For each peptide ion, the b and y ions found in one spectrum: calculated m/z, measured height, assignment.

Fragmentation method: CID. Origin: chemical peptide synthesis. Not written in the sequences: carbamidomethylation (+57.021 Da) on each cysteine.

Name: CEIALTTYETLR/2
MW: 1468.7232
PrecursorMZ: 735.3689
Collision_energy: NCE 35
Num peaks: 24
288.20 4 y2
290.08 18 b2
389.25 9 y3
403.16 39 b3
442.23 3 y7++
474.20 30 b4
518.29 20 y4
534.29 1 y9++
587.29 30 b5
590.83 4 y10++
655.35 1 y11++
681.36 31 y5
688.33 13 b6
782.40 37 y6
789.38 5 b7
883.45 100 y7
952.44 6 b8
996.54 49 y8
1067.57 62 y9
1081.49 5 b9
1180.66 30 y10
1182.53 4 b10
1295.62 3 b11
1309.70 1 y11

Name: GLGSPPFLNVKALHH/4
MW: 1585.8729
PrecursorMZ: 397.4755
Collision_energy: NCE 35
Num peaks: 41
136.08 1 y3+++
147.07 1 y2++
156.08 1 y1
159.76 1 y4+++
171.11 19 b2
202.46 1 y5+++
228.13 1 b3
235.48 1 y6+++
239.13 1 y4++
273.49 1 y7+++
293.14 1 y2
303.18 1 y5++
311.19 2 y8+++
315.17 4 b4
352.71 2 y6++
360.21 1 y9+++
392.56 1 y10+++
406.22 1 y3
409.74 7 y7++
412.22 9 b5
424.91 2 y11+++
453.92 4 y12+++
466.28 46 y8++
472.93 100 y13+++
477.26 1 y4
477.94 1 b14+++
509.27 5 b6
510.62 2 y14+++
539.81 24 y9++
555.82 1 b11++
588.34 19 y10++
591.34 1 b12++
605.35 1 y5
636.86 41 y11++
656.34 1 b7
680.38 1 y12++
704.42 1 y6
716.41 1 b14++
769.42 1 b8
818.46 1 y7
883.47 1 b9

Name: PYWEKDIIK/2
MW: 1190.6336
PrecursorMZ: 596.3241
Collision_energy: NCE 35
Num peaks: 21
260.20 4 y2
261.12 18 b2
308.71 1 y5++
373.23 14 y6++
373.28 14 y3
410.19 1 b6++
447.20 9 b3
466.27 13 y7++
466.73 7 b7++
488.31 11 y4
523.27 2 b8++
547.80 43 y8++
576.25 14 b4
616.40 19 y5
704.34 6 b5
745.45 27 y6
819.37 16 b6
931.52 100 y7
932.45 45 b7
1045.54 34 b8
1094.59 12 y8

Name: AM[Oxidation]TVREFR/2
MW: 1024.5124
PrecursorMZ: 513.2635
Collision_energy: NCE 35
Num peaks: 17
175.12 3 y1
219.08 1 b2
288.15 1 b5++
304.17 1 y4++
320.13 1 b3
322.19 100 y2
353.70 1 y5++
404.23 2 y6++
419.20 1 b4
426.21 1 b7++
451.23 2 y3
575.30 1 b5
607.33 1 y4
704.34 77 b6
706.40 2 y5
807.45 1 y6
851.41 6 b7

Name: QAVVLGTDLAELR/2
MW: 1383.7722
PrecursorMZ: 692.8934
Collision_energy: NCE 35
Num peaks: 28
200.10 1 b2
288.20 8 y2
299.17 13 b3
398.24 10 b4
409.22 1 y7++
417.25 11 y3
437.74 1 y8++
488.28 9 y4
494.28 19 y9++
511.32 20 b5
543.81 4 y10++
568.35 5 b6
593.35 2 y11++
601.37 6 y5
628.86 1 y12++
669.39 3 b7
716.39 10 y6
784.42 3 b8
817.44 15 y7
874.46 100 y8
897.50 3 b9
968.54 7 b10
987.55 48 y9
1086.62 32 y10
1097.58 4 b11
1185.68 9 y11
1210.67 4 b12
1256.72 1 y12

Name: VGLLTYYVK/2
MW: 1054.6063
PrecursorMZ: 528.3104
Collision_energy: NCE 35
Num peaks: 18
157.10 2 b2
246.18 4 y2
270.18 28 b3
337.18 1 y5++
383.27 20 b4
393.72 1 y6++
409.24 9 y3
450.27 14 y7++
478.78 1 y8++
484.31 8 b5
572.31 28 y4
647.38 4 b6
673.36 100 y5
786.44 65 y6
810.44 4 b7
899.52 19 y7
909.51 8 b8
956.55 19 y8

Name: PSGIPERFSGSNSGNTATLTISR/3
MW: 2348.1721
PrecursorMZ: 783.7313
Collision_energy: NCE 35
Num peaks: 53
242.11 3 b3
262.15 1 y2
295.19 1 y5++
355.20 11 b4
369.20 1 b7++
375.24 2 y3
381.23 2 y7++
442.73 1 b8++
452.25 2 b5
476.28 7 y4
486.25 1 b9++
514.76 1 b10++
517.29 1 y10++
558.28 2 b11++
560.80 1 y11++
581.29 5 b6
589.37 7 y5
615.30 4 b12++
617.82 1 y12++
658.82 2 b13++
661.34 3 y13++
687.33 6 b14++
689.85 4 y14++
690.41 19 y6
733.37 3 y15++
737.39 5 b7
744.35 13 b15++
761.45 19 y7
794.87 2 b16++
862.50 6 y8
880.91 3 b18++
884.46 1 b8
884.95 1 y17++
937.46 3 b19++
949.47 2 y18++
971.49 2 b9
976.54 5 y9
998.00 100 y19++
1028.52 2 b10
1033.56 7 y10
1044.52 6 b21++
1054.54 4 y20++
1083.05 8 y21++
1088.04 2 b22++
1115.55 2 b11
1120.60 2 y11
1126.57 6 y22++
1229.59 2 b12
1234.64 1 y12
1316.62 1 b13
1373.64 1 b14
1378.69 1 y14
1487.69 1 b15

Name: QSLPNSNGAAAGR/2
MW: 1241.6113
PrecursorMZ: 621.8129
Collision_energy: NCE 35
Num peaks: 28
175.12 1 y1
216.10 7 b2
232.14 11 y2
303.18 12 y3
329.18 22 b3
352.18 1 y8++
374.21 13 y4
409.20 5 y9++
426.23 2 b4
445.25 3 y5
457.73 100 y10++
502.27 15 y6
514.27 26 y11++
540.28 4 b5
557.78 9 y12++
616.32 5 y7
627.31 1 b6
703.35 11 y8
741.35 4 b7
798.37 1 b8
817.39 5 y9
869.41 3 b9
914.44 82 y10
940.45 4 b10
1011.49 3 b11
1027.53 8 y11
1068.51 4 b12
1114.56 1 y12

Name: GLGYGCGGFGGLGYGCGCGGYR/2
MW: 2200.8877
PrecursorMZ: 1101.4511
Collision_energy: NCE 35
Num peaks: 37
338.18 2 y2
391.20 1 b4
395.20 4 y3
448.22 1 b5
452.23 12 y4
608.25 4 b6
610.25 2 y11++
612.26 7 y5
665.27 2 b7
667.27 1 y13++
669.28 28 y6
722.29 3 b8
769.32 2 y15++
829.31 18 y7
869.36 11 b9
886.33 100 y8
926.38 6 b10
983.40 6 b11
987.89 7 y19++
1049.39 32 y9
1106.41 23 y10
1153.51 4 b13
1219.50 18 y11
1276.52 30 y12
1316.57 16 b14
1333.54 67 y13
1373.59 3 b15
1480.61 13 y14
1533.62 4 b16
1537.63 11 y15
1590.65 1 b17
1594.65 19 y16
1750.68 2 b18
1754.68 3 y17
1807.70 1 b19
1811.70 5 y18
1864.72 1 b20